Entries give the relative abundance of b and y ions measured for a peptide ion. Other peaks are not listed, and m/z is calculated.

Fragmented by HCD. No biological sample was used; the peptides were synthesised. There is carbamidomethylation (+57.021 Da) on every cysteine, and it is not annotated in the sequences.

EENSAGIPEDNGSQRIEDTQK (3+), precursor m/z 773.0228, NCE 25
-----
[1029.988,0.076] y19++
[972.966,0.064] y18++
[929.451,0.145] y17++
[893.932,0.376] y16++
[865.421,0.057] y15++
[808.879,1.000] y14++
[760.353,0.012] y13++
[701.310,0.031] b7+
[695.831,0.022] y12++
[638.318,0.024] y11++
[588.226,0.016] b6+
[531.205,0.025] b5+
[491.246,0.010] y4+
[460.167,0.020] b4+
[376.219,0.038] y3+
[373.135,0.023] b3+
[259.092,0.049] b2+
[147.113,0.008] y1+
-----

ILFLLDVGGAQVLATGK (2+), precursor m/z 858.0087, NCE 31
-----
[1488.842,0.075] y15+
[1341.774,0.156] y14+
[1228.690,0.432] y13+
[1226.714,0.008] b12+
[1115.605,0.711] y12+
[1000.579,0.318] y11+
[999.587,0.011] b10+
[901.510,1.000] y10+
[871.529,0.010] b8+
[844.489,0.264] y9+
[814.507,0.038] b7+
[787.467,0.061] y8+
[716.430,0.083] y7+
[715.439,0.088] b6+
[600.412,0.059] b5+
[487.328,0.310] b4+
[376.219,0.207] y4+
[374.244,0.846] b3+
[305.182,0.149] y3+
[227.175,0.564] b2+
[204.134,0.112] y2+
[147.113,0.026] y1+
-----

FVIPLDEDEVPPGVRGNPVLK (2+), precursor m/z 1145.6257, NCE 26
-----
[1931.023,0.014] y18+
[1605.859,0.017] y15+
[1361.790,0.044] y13+
[1232.747,0.048] y12+
[1157.573,0.221] b10+
[1133.679,0.644] y11+
[1072.573,0.074] b20++
[1058.504,0.076] b9+
[1036.626,0.024] y10+
[1022.557,0.184] y19++
[1016.031,0.076] b19++
[966.497,0.844] b18++
[966.015,1.000] y18++
[929.461,0.057] b8+
[814.435,0.018] b7+
[803.433,0.082] y15++
[783.484,0.011] y7+
[685.392,0.019] b6+
[627.382,0.012] y6+
[456.318,0.076] y4+
[360.228,0.048] b3+
[260.197,0.029] y2+
[247.144,0.170] b2+
[147.113,0.009] y1+
-----

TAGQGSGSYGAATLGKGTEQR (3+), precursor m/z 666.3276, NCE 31
-----
[1495.750,0.005] y15+
[1351.696,0.018] y13+
[1188.633,0.073] y12+
[1131.612,0.024] y11+
[1060.575,0.073] y10+
[989.537,0.086] y9+
[948.464,0.020] y20++
[937.401,0.007] b11+
[912.945,0.397] y19++
[888.490,0.079] y8+
[884.435,0.049] y18++
[820.405,1.000] y17++
[791.895,0.250] y16++
[783.381,0.023] b18++
[775.406,0.196] y7+
[748.379,0.318] y15++
[719.868,0.132] y14++
[718.384,0.040] y6+
[676.352,0.167] y13++
[594.820,0.184] y12++
[590.289,0.158] y5+
[566.309,0.025] y11++
[533.268,0.016] y4+
[530.791,0.037] y10++
[502.226,0.006] b6+
[495.272,0.026] y9++
[444.749,0.020] y8++
[432.220,0.007] y3+
[415.194,0.015] b5+
[388.206,0.027] y7++
[359.696,0.011] y6++
[358.172,0.079] b4+
[303.178,0.100] y2+
[230.114,0.072] b3+
[175.119,0.031] y1+
[173.092,0.393] b2+
-----

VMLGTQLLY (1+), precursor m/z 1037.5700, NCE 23
-----
[938.502,0.011] y8+
[856.496,0.939] b8+
[807.461,0.218] y7+
[743.412,1.000] b7+
[694.377,0.052] y6+
[637.356,0.034] y5+
[630.328,0.402] b6+
[536.308,0.126] y4+
[502.269,0.040] b5+
[408.249,0.010] y3+
[401.222,0.012] b4+
[344.200,0.021] b3+
[295.165,0.007] y2+
[231.116,0.012] b2+
[182.081,0.002] y1+
-----

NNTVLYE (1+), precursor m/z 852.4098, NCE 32
-----
[542.293,0.194] b5+
[429.209,0.590] b4+
[424.208,0.064] y3+
[330.141,0.663] b3+
[311.124,0.264] y2+
[229.093,1.000] b2+
[148.060,0.025] y1+
-----

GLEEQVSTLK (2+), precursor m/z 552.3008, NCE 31
-----
[933.489,1.000] y8+
[804.446,0.766] y7+
[743.357,0.008] b7+
[675.404,0.410] y6+
[557.257,0.025] b5+
[547.345,0.448] y5+
[523.790,0.018] y9++
[467.248,0.015] y8++
[448.277,0.787] y4+
[429.198,0.040] b4+
[402.727,0.004] y7++
[361.245,0.198] y3+
[338.205,0.020] y6++
[300.155,0.142] b3+
[260.197,0.125] y2+
[171.113,0.593] b2+
[147.113,0.145] y1+
-----

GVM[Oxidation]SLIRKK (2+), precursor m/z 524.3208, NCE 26
-----
[901.529,0.340] b8+
[891.544,0.283] y7+
[773.434,0.086] b7+
[744.509,0.677] y6+
[657.477,0.135] y5+
[617.333,0.050] b6+
[544.393,0.296] y4+
[504.249,0.042] b5+
[495.810,0.056] y8++
[451.268,0.029] b8++
[446.276,1.000] y7++
[431.309,0.178] y3+
[391.165,0.046] b4+
[304.133,0.230] b3+
[275.208,0.070] y2+
[157.097,0.178] b2+
[147.113,0.227] y1+
-----

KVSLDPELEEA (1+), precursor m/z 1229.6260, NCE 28
-----
[1140.578,0.317] b10+
[1101.531,0.032] y10+
[1011.536,0.333] b9+
[1002.463,0.035] y9+
[882.493,0.351] b8+
[802.346,0.078] y7+
[769.409,0.219] b7+
[687.320,1.000] y6+
[640.366,0.013] b6+
[543.314,1.000] b5+
[461.224,0.041] y4+
[428.287,0.050] b4+
[315.203,0.022] b3+
[228.171,0.016] b2+
[219.098,0.013] y2+
-----